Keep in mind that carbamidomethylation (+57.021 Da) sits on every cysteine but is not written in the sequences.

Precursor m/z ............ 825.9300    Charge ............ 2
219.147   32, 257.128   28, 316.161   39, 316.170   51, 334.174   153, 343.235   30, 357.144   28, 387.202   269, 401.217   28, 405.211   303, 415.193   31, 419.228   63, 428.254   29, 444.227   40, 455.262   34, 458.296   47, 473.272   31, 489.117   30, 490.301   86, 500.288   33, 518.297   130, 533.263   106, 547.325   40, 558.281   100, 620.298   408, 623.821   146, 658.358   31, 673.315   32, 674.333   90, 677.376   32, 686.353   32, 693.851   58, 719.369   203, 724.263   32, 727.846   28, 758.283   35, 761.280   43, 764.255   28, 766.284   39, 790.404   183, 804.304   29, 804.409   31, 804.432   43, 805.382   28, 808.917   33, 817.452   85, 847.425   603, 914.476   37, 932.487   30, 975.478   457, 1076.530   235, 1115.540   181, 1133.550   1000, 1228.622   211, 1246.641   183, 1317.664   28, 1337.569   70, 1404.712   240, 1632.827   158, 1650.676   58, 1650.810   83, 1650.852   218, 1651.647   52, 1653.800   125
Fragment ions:
533.26,y4
620.30,y5
719.37,y6
790.40,y7
847.43,y8
975.48,y9
1076.53,y10
1133.55,y11
623.82,y12++
1317.66,y13
1404.71,y14
334.17,b3
405.21,b4
518.30,b5
804.43,b8
932.49,b10
1246.64,b13
1115.54,y11-H2O
558.28,y11-H2O++
693.85,y14-H2O++
387.20,b4-H2O
500.29,b5-H2O
658.36,b7-H2O
914.48,b10-H2O
1228.62,b13-H2O
219.15,a2
490.30,a5
Best match: FVSAIGTQGAVSQETR
Certainty: 99%
Molecular formula: C70H115N21O25; Precursor mass error: +4.9 ppm; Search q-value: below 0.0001; Residues the ladder does not order: F1-V2, E14-R16

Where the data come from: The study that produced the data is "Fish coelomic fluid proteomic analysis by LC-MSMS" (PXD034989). The protease used was trypsin. Acquired on timsTOF Pro.